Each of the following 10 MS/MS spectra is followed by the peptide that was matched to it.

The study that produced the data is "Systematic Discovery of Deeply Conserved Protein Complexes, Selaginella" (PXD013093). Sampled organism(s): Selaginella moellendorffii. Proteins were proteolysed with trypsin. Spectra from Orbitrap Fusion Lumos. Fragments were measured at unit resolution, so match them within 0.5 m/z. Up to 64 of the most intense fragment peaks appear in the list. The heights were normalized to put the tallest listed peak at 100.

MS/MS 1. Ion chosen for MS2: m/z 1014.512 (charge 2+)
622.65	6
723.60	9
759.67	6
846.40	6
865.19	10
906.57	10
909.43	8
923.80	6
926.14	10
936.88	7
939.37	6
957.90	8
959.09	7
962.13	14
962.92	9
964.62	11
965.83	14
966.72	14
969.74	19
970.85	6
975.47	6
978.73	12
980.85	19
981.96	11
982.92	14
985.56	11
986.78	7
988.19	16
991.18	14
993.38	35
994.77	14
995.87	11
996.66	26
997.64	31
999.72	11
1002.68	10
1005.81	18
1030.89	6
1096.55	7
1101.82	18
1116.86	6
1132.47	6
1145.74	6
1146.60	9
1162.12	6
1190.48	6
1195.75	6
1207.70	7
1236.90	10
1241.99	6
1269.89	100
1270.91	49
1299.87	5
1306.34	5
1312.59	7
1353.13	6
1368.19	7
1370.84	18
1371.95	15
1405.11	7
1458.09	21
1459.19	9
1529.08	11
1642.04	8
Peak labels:
  1269.89 y12
  1270.91 y12 M+1
  1458.09 y14
  1005.81 prec-H2O^2+
  1101.82 y10
  1370.84 y13
  1371.95 y13 M+1
  1529.08 y15
  1236.90 b12-H2O
  1459.19 y14 M+1
  1642.04 y16
  759.67 b7
Best candidate: EKELASTPAPTEADLEQAK
Estimated confidence: highly likely
Close rivals: none

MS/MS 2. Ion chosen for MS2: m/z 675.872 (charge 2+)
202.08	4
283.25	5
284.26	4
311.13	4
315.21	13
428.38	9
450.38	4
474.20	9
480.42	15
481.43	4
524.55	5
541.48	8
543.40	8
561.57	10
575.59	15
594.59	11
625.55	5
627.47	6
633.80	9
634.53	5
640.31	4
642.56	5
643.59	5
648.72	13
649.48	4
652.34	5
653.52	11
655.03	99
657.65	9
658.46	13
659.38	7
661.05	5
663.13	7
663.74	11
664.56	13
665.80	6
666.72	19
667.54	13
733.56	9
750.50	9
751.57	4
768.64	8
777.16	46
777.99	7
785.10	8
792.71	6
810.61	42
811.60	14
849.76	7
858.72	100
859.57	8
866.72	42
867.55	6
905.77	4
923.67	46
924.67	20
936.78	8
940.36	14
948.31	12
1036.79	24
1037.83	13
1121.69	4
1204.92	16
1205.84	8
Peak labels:
  923.67 y8
  810.61 y7
  1036.79 y9
  924.67 y8 M+1
  1204.92 b11
  480.42 y4
  575.59 y10^2+
  811.60 y7 M+1
  1037.83 y9 M+1
  315.21 b3
  664.56 y6-NH3
  594.59 y5
  653.52 b6-NH3
  428.38 b4
  1205.84 b11 M+1
  541.48 b5
  792.71 y7-H2O
  642.56 a6
  524.55 b5-NH3
  481.43 y4 M+1
  905.77 y8-H2O
  202.08 b2
Best candidate: SNILLESNPVHK
Estimated confidence: almost certain
Close rivals: none
Protein's organism: Selaginella moellendorffii

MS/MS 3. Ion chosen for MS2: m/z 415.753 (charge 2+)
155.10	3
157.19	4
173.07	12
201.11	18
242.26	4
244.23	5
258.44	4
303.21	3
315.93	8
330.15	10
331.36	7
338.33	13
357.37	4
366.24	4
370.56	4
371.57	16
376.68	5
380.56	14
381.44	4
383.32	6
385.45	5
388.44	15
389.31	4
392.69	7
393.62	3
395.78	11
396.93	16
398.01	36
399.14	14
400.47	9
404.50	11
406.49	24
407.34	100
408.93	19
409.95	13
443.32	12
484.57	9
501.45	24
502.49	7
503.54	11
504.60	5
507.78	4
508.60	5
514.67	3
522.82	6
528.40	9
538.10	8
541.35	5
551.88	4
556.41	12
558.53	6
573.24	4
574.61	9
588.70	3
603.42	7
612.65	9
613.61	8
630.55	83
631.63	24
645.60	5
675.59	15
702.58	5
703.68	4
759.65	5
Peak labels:
  630.55 y5
  501.45 y4
  631.63 y5 M+1
  201.11 b2
  388.44 y3
  380.56 y6^2+
  443.32 b4
  556.41 b5
  330.15 b3
  528.40 a5
  502.49 y4 M+1
  759.65 y6
  389.31 y3 M+1
Best candidate: AEEILKK
Estimated confidence: almost certain
Close rivals: none
Protein's organism: Selaginella moellendorffii

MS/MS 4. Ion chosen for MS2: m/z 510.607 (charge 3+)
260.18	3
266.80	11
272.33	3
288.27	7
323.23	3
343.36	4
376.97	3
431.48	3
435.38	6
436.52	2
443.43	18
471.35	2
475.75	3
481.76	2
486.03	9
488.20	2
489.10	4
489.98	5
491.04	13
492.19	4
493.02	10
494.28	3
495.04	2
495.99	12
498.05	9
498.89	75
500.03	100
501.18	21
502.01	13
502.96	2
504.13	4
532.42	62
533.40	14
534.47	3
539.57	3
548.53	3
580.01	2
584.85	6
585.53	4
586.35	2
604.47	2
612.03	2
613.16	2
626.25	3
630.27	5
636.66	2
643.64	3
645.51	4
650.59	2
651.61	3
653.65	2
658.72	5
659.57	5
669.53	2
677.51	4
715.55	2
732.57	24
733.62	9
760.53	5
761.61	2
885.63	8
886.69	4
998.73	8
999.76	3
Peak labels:
  500.03 b10^2+
  532.42 y4
  443.43 b9^2+
  533.40 y4 M+1
  491.04 b10-H2O^2+
  266.80 y4^2+
  885.63 b9
  998.73 b10
  435.38 y3
  760.53 y6
  886.69 b9 M+1
  645.51 y5
  548.53 b11^2+
  431.48 y7^2+
  999.76 b10 M+1
  272.33 y2
  669.53 b7
  436.52 y3 M+1
  761.61 y6 M+1
Best candidate: RPTLGGSTDLPYPR
Estimated confidence: almost certain
Close rivals: none

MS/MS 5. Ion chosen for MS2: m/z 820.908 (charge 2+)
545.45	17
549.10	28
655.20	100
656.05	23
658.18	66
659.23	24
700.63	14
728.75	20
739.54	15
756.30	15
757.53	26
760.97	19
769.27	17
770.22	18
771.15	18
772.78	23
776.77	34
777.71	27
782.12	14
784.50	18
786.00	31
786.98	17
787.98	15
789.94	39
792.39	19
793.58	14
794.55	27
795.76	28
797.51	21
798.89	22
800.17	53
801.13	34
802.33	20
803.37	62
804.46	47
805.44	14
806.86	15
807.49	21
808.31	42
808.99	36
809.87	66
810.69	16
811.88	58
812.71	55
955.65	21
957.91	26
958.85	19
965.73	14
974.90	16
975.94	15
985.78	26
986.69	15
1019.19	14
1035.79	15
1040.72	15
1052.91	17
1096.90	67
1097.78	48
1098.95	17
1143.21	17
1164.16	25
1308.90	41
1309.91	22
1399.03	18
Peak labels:
  655.20 y11^2+
  1096.90 y9
  658.18 y5
  811.88 prec-H2O^2+
  1097.78 y9 M+1
  1308.90 y11
  549.10 y9^2+
  757.53 y6
  659.23 y5 M+1
  1309.91 y11 M+1
  728.75 y12^2+
  545.45 b6
  739.54 y6-H2O
  965.73 b10-H2O
Best candidate: AGGFPDPEIVHYNPK
Estimated confidence: highly likely
Close rivals: none

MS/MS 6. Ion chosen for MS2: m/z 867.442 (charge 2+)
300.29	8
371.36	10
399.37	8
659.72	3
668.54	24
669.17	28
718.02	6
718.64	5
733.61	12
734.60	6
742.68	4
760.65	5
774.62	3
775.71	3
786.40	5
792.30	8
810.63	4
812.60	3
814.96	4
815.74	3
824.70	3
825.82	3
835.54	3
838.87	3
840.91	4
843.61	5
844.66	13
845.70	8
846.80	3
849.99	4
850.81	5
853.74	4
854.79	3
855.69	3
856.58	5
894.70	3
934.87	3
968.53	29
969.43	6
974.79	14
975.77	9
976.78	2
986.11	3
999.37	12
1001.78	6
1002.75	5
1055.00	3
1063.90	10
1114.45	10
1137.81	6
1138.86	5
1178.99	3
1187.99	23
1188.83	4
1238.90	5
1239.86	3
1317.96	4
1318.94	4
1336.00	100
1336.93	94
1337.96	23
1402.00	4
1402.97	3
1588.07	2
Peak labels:
  1336.00 y11
  1336.93 y11 M+1
  668.54 y11^2+
  974.79 y8
  844.66 y7-NH3
  733.61 y6
  371.36 a4
  975.77 y8 M+1
  845.70 y7-NH3 M+1
  399.37 b4
  300.29 b3
  1137.81 y9
  1001.78 b9
  734.60 y6 M+1
  1238.90 y10
  760.65 b7
  843.61 y7-H2O
  1138.86 y9 M+1
  1002.75 b9 M+1
  1317.96 y11-H2O
  1402.00 b13
  742.68 b7-H2O
  775.71 y13^2+
  1239.86 y10 M+1
  1402.97 b13 M+1
  1588.07 b14
Best candidate: LADVPTYLQGDEVWK
Estimated confidence: almost certain
Close rivals: none

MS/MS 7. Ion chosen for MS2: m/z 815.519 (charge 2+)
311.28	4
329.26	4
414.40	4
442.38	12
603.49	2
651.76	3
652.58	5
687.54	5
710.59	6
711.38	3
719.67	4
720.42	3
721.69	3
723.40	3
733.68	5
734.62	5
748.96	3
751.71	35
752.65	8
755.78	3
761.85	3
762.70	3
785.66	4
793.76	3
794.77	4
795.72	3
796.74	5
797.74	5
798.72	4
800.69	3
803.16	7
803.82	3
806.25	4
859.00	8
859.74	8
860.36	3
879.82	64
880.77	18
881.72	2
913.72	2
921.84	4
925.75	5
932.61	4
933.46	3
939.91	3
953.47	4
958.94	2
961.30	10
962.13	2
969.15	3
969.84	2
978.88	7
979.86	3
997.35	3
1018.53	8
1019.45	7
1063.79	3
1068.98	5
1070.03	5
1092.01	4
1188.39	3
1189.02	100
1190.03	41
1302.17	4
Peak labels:
  1189.02 y12
  879.82 y9
  1190.03 y12 M+1
  751.71 b7
  880.77 y9 M+1
  442.38 b4
  752.65 b7 M+1
  978.88 y10
  733.68 b7-H2O
  652.58 b6
  1092.01 y11
  1302.17 y13
  414.40 a4
  979.86 y10 M+1
Best candidate: VTQLPLVPPVAIALAK
Estimated confidence: highly likely
Close rivals: none

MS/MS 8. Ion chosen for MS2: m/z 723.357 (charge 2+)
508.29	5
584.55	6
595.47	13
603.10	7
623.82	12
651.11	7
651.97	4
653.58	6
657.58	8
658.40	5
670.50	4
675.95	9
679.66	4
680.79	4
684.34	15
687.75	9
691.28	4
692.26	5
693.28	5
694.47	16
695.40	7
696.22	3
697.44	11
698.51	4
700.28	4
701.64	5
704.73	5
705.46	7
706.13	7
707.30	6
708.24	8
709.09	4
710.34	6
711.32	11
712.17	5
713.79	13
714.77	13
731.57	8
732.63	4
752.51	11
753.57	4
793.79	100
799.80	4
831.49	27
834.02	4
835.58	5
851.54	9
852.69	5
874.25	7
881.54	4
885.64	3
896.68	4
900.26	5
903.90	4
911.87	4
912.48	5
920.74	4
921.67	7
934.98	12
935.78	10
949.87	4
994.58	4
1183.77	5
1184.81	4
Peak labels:
  793.79 y7
  694.47 y6
  595.47 y5
  752.51 b6
  851.54 b7
  695.40 y6 M+1
  653.58 b5
  1183.77 y10
  852.69 b7 M+1
  753.57 b6 M+1
  1184.81 y10 M+1
Best candidate: VYDFQVVSSM(+15.99)VR
Estimated confidence: almost certain
Close rivals: none
Protein's organism: Selaginella moellendorffii

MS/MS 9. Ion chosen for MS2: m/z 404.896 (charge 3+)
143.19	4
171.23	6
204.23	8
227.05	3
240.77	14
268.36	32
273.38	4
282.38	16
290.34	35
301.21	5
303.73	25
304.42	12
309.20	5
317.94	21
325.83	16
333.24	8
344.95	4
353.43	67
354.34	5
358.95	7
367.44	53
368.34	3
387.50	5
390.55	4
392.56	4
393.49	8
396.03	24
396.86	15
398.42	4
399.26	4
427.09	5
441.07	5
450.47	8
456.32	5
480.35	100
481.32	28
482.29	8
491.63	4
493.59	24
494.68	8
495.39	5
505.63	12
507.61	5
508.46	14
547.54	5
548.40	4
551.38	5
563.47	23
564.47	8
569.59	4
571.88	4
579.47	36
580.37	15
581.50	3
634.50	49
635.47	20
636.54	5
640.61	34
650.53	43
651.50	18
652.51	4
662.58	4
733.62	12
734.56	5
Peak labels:
  480.35 y4
  367.44 b7^2+
  634.50 b6
  650.53 y6
  579.47 y5
  290.34 y5^2+
  481.32 y4 M+1
  563.47 b5
  317.94 b6^2+
  635.47 b6 M+1
  651.50 y6 M+1
  282.38 b5^2+
  325.83 y6^2+
  580.37 y5 M+1
  240.77 y4^2+
  505.63 b9^2+
  733.62 b7
  204.23 y2
  450.47 b4
  564.47 b5 M+1
  333.24 y3
  734.56 b7 M+1
  507.61 y9^2+
  441.07 b8^2+
Best candidate: AQHLLAVFEGK
Estimated confidence: almost certain
Close rivals: none
Protein's organism: Selaginella moellendorffii

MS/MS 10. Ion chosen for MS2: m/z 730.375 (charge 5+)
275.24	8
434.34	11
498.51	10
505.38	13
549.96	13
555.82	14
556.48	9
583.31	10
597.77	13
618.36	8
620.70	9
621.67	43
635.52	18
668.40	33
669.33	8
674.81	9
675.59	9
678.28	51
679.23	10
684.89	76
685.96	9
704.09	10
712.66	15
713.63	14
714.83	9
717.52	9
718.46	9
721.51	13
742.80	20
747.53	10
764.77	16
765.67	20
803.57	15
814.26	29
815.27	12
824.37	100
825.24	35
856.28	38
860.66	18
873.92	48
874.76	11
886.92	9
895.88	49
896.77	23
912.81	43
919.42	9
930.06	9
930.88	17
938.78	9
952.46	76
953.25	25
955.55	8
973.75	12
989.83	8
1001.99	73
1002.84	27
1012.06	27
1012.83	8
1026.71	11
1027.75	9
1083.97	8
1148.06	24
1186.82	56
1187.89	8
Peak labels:
  952.46 b16^2+
  1001.99 b17^2+
  895.88 b15^2+
  621.67 y10^2+
  668.40 b17^3+
  814.26 b14^2+
  1148.06 b19^2+
  765.67 b19^3+
  555.82 y9^2+
  498.51 y8^2+ or b4
  930.06 y15^2+
  674.81 y16^3+
Best candidate: DIIRPPSKDEFNDVYIVYELMDTDLHQIIR
Estimated confidence: highly likely
Close rivals: none
Protein's organism: Selaginella moellendorffii